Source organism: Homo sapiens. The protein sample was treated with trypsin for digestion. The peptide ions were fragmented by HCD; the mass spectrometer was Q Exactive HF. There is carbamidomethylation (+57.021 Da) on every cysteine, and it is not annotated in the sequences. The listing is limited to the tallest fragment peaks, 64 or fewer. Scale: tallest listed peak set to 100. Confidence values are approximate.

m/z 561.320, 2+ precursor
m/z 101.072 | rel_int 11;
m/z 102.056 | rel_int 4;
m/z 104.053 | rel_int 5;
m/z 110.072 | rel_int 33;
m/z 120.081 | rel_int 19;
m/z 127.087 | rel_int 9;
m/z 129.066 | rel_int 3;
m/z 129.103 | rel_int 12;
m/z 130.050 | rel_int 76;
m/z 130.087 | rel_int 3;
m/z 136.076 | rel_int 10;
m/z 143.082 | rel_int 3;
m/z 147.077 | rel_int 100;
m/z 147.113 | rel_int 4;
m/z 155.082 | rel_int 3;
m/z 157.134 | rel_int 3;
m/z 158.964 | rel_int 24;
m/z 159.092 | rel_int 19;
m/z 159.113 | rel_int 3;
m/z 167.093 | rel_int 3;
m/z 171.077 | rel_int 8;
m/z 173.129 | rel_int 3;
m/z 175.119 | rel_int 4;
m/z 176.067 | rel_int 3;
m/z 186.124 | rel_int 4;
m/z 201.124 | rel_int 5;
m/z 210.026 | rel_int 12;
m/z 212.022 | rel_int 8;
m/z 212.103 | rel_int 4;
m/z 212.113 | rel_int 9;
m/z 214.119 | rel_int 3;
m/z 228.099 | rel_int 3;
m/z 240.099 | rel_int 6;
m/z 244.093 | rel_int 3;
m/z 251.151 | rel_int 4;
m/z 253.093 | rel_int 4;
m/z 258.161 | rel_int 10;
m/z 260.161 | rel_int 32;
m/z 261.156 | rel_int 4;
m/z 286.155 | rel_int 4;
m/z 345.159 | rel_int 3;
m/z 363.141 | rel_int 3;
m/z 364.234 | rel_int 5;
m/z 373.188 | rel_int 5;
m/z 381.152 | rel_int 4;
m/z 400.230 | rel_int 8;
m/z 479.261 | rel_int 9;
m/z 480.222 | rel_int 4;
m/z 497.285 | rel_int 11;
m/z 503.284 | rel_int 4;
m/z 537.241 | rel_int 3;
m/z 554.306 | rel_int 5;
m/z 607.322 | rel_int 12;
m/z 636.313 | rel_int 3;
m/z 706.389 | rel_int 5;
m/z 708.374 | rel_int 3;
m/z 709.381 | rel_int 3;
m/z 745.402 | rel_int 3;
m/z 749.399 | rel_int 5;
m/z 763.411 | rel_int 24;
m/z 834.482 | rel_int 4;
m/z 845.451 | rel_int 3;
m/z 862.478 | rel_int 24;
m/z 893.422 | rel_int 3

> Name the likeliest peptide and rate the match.
LLHDQVGVIQ - confident, 99%

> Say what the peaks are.
101.07: imm. Q
110.07: imm. H
129.07: y(1)-H2O
130.05: y(1)-NH3
147.08: y(1)
244.09: internal DQ
251.15: internal LH
253.09: internal HD
260.16: y(2)
364.23: b(3)
381.15: internal HDQ
479.26: b(4)
480.22: internal HDQV
607.32: b(5)
706.39: b(6)
745.40: b(7)-H2O
763.41: b(7)
834.48: a(8)
845.45: b(8)-NH3
862.48: b(8)

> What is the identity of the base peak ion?
The ion at m/z 147.077 is y(1), corresponding to the last residue (Q), charge 1+.